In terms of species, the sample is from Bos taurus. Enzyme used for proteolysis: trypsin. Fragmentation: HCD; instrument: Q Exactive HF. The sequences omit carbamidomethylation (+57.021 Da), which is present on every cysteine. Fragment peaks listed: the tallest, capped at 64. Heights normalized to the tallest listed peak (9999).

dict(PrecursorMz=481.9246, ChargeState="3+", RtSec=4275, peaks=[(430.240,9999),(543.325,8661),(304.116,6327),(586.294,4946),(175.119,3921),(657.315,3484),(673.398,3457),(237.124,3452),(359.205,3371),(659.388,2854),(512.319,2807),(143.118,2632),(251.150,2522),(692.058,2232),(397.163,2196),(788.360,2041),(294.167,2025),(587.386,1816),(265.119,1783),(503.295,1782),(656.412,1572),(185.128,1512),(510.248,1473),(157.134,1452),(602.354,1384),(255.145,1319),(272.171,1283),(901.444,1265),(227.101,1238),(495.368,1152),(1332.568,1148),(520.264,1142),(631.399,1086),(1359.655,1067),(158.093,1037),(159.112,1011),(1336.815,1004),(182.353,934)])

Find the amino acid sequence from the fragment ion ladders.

The precursor ion (m/z 481.9246, charge 3+) has a neutral mass of 1442.752 Da.

We read the y series from the C-terminus, starting from water plus a proton (19.018):
y1 175.119: +156.101 = R
y2 272.171: +97.052 = P
y3 359.205: +87.034 = S
y4 430.240: +71.035 = A
y5 543.325: +113.085 = L/I
y6 656.412: +113.087 = L/I
Step from the final y ion to the whole peptide (MH+): 787.35 = residues not identified by this step

From the N-terminus, the b series, with one proton (1.007) as its origin:
b(n) 397.163: +396.156 = residues not identified by this step
b(n) 510.248: +113.085 = L/I
b(n) 657.315: +147.067 = F
b(n) 788.360: +131.045 = M
b(n) 901.444: +113.084 = L/I

From these steps alone: <gap 396.156>LFMLLASPR. L is written for L/I.

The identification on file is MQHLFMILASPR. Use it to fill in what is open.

MQH weighs 396.158, for the gap of 396.156.
Peptide mass: 1442.753 Da (calculated).

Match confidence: 0.99
Peaks accounted for: 175.119 -> y1; 272.171 -> y2; 359.205 -> y3; 430.240 -> y4; 543.325 -> y5; 656.412 -> y6; 397.163 -> b3; 510.248 -> b4; 657.315 -> b5; 788.360 -> b6; 901.444 -> b7; 158.093 -> y1-NH3; 255.145 -> y2-NH3; 157.134 -> int. LA-CO; 185.128 -> int. LA; 251.150 -> int. HL